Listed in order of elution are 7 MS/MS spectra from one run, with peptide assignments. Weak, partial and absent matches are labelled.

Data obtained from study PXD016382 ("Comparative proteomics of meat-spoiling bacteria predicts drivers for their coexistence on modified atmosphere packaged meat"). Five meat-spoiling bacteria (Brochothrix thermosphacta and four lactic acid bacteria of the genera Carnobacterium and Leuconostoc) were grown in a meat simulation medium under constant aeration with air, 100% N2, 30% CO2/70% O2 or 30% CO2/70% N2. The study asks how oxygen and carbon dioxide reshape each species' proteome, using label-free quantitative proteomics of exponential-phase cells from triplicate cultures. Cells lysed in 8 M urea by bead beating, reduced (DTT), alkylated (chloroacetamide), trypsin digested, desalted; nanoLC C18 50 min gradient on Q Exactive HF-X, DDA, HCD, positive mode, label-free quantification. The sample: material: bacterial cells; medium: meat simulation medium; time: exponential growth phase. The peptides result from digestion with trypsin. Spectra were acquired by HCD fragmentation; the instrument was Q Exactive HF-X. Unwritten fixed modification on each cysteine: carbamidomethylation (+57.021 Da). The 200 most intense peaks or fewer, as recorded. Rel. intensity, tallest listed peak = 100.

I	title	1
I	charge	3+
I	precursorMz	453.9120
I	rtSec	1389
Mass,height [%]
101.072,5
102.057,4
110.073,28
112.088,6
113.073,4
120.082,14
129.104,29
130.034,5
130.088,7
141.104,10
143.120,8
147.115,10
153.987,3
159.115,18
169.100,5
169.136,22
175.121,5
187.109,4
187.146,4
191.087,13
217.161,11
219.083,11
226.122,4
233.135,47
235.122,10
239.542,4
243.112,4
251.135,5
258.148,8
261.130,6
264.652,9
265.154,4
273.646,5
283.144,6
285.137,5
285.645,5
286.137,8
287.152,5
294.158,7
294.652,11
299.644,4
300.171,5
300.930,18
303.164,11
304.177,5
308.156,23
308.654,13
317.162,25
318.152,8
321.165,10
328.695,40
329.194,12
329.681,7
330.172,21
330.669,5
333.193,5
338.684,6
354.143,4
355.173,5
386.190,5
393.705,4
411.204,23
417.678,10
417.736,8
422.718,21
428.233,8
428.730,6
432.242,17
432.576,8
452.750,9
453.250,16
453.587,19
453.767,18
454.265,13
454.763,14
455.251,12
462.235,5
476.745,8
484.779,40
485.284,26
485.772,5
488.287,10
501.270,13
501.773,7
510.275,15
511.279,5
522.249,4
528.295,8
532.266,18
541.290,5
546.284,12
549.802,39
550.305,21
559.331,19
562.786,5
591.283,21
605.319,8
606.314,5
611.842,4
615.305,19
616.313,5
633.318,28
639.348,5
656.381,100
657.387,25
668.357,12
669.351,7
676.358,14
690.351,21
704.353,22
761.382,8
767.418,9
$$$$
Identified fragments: 147.115 (y1 +K), 488.287 (y4 +NQV), 559.331 (y5 +A), 656.381 (y6 +P), 328.695 (y6^2), 304.177 (b2 +FR), 432.242 (b3 +Q), 546.284 (b4 +N), 273.646 (b4^2), 633.318 (b5 +S), 317.162 (b5^2), 704.353 (b6 +A), 129.104 (y1-H2O), 130.088 (y1-NH3), 639.348 (y6-NH3), 287.152 (b2-NH3), 615.305 (b5-H2O), 308.156 (b5-H2O^2), 605.319 (a5), 676.358 (a6), 283.144 (int PAN), 411.204 (int PANQ), 510.275 (int PANQV), 101.072 (immonium Q), 112.088 (immonium R-NH3), 120.082 (immonium F), 308.654 (b5-H2O^2+i), 329.194 (y6^2+i), 511.279 (int PANQV+i), 616.313 (b5-H2O+i), 657.387 (y6+i)
Peptide: FRQNSAPANQVK
Estimated confidence: 90%
Other contenders: -
Likely also present: M[Oxidation]AVEETGR, charge 2, m/z 454.72; its peaks: 175.121 (y1), 219.083 (b2), 318.152 (b3), 333.193 (y3), 462.235 (y4), 591.283 (y5), 690.351 (y6), 761.382 (y7)

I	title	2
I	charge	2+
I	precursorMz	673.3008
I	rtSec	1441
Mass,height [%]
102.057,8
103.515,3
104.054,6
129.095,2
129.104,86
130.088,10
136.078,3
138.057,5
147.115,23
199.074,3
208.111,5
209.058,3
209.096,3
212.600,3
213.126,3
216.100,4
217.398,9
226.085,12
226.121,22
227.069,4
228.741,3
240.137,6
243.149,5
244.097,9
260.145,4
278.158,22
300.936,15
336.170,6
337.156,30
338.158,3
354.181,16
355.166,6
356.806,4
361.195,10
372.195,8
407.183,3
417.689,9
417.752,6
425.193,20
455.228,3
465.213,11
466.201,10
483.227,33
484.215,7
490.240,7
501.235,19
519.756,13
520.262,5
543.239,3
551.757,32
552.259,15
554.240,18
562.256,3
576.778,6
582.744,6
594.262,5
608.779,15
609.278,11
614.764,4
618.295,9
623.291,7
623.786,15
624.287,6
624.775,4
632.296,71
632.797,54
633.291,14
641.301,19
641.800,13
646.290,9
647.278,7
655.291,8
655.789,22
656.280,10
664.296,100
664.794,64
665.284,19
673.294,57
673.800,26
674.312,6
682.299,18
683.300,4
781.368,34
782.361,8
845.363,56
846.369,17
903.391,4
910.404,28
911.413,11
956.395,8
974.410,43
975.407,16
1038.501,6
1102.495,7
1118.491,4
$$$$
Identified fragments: none made
Peptide: no peptide assigned

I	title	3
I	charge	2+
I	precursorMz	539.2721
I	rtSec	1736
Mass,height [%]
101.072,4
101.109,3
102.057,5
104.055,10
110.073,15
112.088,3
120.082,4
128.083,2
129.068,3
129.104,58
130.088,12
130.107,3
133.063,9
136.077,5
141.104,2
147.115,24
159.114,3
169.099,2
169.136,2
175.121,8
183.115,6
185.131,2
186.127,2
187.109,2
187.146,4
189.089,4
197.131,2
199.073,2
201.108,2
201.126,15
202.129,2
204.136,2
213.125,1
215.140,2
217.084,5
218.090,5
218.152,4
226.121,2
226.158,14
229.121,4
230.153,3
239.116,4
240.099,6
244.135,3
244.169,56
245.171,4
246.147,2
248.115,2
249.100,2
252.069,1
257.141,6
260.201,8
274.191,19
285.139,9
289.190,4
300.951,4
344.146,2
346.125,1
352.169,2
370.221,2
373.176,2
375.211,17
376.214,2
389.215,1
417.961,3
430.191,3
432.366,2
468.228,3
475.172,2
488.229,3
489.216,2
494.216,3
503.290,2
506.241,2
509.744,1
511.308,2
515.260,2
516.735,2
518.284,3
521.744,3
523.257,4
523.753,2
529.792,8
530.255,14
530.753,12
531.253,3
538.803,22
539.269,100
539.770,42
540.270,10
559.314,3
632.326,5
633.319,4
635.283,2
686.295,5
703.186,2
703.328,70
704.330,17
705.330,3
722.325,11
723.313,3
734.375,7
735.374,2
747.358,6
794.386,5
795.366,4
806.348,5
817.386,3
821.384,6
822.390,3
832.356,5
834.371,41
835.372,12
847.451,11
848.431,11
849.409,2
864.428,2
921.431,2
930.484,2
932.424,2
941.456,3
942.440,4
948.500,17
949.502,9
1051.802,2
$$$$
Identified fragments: 147.115 (y1 +K), 244.169 (y2 +P), 375.211 (y3 +M), 921.431 (y8), 370.221 (b3 +RVN), 703.328 (b6 +SMD), 352.169 (b6^2), 834.371 (b7 +M), 129.104 (y1-H2O), 130.088 (y1-NH3), 226.158 (y2-H2O), 539.269 (precursor^2), 475.172 (int MDMP), 101.109 (immonium K), 104.055 (immonium M), 112.088 (immonium R-NH3), 130.107 (y1-H2O+i), 245.171 (y2+i), 376.214 (y3+i), 539.770 (precursor^2+i), 540.270 (precursor^2+2i), 704.330 (b6+i), 705.330 (b6+2i), 835.372 (b7+i)
Peptide: RVNSMDMPK
Estimated confidence: 70%
Other contenders: -
Likely also present: KTITDEEIK, charge 2, m/z 538.80; its peaks: 230.153 (b2), 260.201 (y2), 559.314 (b5), 633.319 (y5), 847.451 (y7), 948.500 (y8)

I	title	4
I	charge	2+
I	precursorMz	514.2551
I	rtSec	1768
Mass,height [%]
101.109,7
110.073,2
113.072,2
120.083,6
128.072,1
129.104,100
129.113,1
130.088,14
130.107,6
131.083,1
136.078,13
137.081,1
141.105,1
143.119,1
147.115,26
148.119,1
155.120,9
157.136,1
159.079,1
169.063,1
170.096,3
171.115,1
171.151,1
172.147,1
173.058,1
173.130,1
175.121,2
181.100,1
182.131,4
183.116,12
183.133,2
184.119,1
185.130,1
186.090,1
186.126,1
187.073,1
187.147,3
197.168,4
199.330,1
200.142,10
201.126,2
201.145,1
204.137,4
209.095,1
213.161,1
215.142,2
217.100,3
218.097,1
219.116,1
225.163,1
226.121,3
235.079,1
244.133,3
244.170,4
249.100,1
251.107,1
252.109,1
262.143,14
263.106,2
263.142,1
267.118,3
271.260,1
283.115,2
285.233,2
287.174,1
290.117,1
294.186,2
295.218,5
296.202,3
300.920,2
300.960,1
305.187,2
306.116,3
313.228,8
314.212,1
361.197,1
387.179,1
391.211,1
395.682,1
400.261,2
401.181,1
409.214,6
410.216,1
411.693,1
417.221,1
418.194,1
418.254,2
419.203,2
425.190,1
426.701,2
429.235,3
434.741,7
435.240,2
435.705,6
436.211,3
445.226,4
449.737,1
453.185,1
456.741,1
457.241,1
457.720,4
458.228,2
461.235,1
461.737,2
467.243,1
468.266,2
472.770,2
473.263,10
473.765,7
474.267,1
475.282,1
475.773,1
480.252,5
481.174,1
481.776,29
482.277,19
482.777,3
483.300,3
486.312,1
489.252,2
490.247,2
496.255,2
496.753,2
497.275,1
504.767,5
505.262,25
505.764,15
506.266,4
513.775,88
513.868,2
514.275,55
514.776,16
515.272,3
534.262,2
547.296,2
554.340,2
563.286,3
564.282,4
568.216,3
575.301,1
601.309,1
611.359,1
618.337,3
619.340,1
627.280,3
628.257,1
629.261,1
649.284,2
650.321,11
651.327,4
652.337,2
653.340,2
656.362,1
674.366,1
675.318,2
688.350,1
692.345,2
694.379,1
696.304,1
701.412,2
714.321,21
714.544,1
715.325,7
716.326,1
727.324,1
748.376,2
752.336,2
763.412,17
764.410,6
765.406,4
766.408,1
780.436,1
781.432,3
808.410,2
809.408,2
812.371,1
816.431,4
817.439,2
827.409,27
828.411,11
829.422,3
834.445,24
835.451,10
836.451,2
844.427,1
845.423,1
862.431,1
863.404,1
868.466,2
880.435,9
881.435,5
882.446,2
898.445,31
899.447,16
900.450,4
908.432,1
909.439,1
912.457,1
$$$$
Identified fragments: 147.115 (y1 +K), 262.143 (y2 +D), 409.214 (y3 +F), 480.252 (y4 +A), 306.116 (b3 +M[Oxidation]AS), 129.104 (y1-H2O), 130.088 (y1-NH3), 244.133 (y2-H2O), 101.109 (immonium K), 120.083 (immonium F), 130.107 (y1-H2O+i), 148.119 (y1+i), 410.216 (y3+i)
Peptide: M[Oxidation]ASNKAFDK
Estimated confidence: 90%
Other contenders: -

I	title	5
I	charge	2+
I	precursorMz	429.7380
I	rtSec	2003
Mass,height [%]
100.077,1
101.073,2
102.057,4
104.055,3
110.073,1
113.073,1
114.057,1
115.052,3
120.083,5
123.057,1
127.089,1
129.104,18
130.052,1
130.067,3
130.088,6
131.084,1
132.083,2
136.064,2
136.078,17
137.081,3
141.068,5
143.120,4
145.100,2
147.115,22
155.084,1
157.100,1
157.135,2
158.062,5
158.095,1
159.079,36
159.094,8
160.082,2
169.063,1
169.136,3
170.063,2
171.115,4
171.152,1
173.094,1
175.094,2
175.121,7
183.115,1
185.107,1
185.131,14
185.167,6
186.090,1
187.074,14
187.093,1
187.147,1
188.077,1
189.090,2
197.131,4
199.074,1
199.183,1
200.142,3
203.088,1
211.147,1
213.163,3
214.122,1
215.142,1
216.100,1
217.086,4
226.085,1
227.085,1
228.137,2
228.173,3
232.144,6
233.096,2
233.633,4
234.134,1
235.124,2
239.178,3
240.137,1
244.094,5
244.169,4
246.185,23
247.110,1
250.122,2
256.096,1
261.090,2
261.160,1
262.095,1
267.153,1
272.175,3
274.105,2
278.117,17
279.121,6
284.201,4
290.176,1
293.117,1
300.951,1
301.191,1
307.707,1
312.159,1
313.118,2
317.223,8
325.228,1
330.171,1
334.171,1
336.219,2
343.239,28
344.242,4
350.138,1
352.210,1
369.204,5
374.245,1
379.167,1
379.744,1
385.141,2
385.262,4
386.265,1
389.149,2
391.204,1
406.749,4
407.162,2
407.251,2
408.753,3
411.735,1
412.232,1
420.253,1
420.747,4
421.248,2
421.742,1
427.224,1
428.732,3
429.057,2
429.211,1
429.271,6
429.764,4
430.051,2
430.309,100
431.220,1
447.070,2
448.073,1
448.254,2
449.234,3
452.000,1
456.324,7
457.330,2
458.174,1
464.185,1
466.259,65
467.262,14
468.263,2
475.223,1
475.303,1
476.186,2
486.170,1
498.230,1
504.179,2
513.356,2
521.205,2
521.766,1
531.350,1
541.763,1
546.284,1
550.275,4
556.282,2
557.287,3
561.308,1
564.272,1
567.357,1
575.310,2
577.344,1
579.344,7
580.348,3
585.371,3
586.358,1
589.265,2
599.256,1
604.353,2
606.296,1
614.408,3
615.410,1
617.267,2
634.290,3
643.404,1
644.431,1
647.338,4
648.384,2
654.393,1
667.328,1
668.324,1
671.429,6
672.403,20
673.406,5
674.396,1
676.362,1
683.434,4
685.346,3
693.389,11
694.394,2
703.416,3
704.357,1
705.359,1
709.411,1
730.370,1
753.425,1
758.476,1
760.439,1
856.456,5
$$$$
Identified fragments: 147.115 (y1 +K), 246.185 (y2 +V), 343.239 (y3 +P), 456.324 (y4 +I), 585.371 (y5 +E), 672.403 (y6 +S), 187.074 (b2 +DA), 274.105 (b3 +S), 129.104 (y1-H2O), 130.088 (y1-NH3), 228.173 (y2-H2O), 325.228 (y3-H2O), 567.357 (y5-H2O), 654.393 (y6-H2O), 169.063 (b2-H2O), 256.096 (b3-H2O), 385.141 (b4-H2O), 498.230 (b5-H2O), 159.079 (a2), 312.159 (int SEI-H2O), 330.171 (int SEI), 427.224 (int SEIP), 102.057 (immonium E), 160.082 (a2+i), 188.077 (b2+i), 344.242 (y3+i), 457.330 (y4+i), 673.406 (y6+i)
Peptide: DASEIPVK
Estimated confidence: 95%
Other contenders: -

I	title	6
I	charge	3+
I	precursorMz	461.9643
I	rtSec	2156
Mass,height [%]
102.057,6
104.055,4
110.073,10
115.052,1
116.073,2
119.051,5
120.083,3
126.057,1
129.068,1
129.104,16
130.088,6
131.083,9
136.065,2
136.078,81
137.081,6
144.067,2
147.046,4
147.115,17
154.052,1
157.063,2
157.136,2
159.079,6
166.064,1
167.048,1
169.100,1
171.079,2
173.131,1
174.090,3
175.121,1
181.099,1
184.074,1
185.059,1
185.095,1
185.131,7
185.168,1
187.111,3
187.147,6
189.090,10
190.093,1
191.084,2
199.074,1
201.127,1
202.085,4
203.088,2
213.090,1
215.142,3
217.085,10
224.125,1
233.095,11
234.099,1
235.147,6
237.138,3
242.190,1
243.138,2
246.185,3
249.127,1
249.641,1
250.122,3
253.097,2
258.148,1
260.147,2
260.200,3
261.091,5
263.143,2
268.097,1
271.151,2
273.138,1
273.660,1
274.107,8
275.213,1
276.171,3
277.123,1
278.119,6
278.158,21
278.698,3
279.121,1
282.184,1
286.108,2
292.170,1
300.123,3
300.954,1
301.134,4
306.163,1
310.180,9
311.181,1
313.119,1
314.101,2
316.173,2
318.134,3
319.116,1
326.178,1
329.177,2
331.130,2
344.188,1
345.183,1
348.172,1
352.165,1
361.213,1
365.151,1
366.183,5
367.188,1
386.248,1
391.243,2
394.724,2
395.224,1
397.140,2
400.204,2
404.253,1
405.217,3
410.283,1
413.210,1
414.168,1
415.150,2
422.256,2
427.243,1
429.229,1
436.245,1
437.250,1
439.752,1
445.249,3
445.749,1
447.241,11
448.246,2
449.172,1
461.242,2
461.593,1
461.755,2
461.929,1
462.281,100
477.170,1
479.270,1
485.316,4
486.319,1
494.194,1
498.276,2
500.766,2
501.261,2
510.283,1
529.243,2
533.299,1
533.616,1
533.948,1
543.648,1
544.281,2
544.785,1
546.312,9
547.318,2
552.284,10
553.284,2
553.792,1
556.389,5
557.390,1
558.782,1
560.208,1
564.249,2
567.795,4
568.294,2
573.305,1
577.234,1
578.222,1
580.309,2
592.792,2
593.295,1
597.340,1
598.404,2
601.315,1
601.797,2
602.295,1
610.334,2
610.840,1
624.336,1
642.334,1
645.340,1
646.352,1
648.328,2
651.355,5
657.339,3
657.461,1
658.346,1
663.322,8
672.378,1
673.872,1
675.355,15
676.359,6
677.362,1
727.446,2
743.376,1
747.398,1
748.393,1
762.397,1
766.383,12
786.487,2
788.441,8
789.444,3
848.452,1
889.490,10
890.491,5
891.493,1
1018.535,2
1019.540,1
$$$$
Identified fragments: 147.115 (y1 +K), 275.213 (y2 +K), 556.389 (y5 +PAL), 278.698 (y5^2), 786.487 (y7 +ET), 386.248 (b4), 485.316 (b5 +V), 598.404 (b6 +I), 727.446 (b7 +E), 129.104 (y1-H2O), 130.088 (y1-NH3), 102.057 (immonium E), 486.319 (b5+i), 557.390 (y5+i)
Peptide: KTGVVIETPALKK
Estimated confidence: 45%
Other contenders: -
Likely also present: YNSETLEVHYK, charge 3, m/z 461.56; its peaks: 278.119 (b2), 310.180 (y2), 365.151 (b3), 447.241 (y3), 494.194 (b4), 546.312 (y4), 675.355 (y5), 788.441 (y6), 889.490 (y7), 1018.535 (y8)

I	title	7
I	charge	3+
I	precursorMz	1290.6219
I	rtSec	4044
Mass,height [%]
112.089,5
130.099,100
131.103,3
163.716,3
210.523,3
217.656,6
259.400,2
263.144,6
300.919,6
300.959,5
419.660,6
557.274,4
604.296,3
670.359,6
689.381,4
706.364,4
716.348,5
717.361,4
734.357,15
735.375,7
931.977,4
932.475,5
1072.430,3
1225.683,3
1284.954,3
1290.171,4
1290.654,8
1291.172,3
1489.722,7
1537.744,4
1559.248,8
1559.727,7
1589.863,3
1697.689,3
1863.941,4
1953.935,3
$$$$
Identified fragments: none made
Peptide: no peptide assigned